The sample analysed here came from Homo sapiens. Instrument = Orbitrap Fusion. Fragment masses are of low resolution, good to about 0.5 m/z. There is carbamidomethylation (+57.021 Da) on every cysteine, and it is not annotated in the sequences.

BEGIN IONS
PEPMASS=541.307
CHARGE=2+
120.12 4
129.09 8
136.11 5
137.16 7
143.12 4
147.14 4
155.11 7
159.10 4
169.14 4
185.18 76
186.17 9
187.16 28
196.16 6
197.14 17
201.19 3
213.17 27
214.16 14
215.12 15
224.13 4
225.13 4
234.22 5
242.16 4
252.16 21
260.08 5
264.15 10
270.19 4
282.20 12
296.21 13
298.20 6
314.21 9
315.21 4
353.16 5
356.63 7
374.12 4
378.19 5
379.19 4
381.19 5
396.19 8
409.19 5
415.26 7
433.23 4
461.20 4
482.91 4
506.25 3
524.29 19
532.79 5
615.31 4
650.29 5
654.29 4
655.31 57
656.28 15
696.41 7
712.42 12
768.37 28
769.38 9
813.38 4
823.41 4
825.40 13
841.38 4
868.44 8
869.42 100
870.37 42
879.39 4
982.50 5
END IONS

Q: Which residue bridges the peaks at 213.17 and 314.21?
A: The separation is 101.04, consistent with threonine (T) at residue mass 101.05.

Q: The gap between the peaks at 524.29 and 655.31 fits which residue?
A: The peaks are 131.02 apart, matching methionine (M) with residue mass 131.04.

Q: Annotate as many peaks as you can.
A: {"185.18": "a2 or y1", "213.17": "b2", "264.15": "y2-H2O", "282.20": "y2", "296.21": "b3-H2O", "314.21": "b3", "378.19": "y3-H2O", "396.19": "y3", "409.19": "b4-H2O", "506.25": "y4-H2O", "524.29": "y4", "655.31": "y5", "656.28": "y5 iso1", "768.37": "y6", "769.38": "y6 iso1", "869.42": "y7", "870.37": "y7 iso1", "879.39": "b8-H2O", "982.50": "y8"}

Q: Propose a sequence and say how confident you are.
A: {"VITIMQNPR(+10.01)": "99%"}

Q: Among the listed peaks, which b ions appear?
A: b2 and b3.

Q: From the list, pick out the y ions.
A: y2, y3, y4, y5, y6, y7 and y8.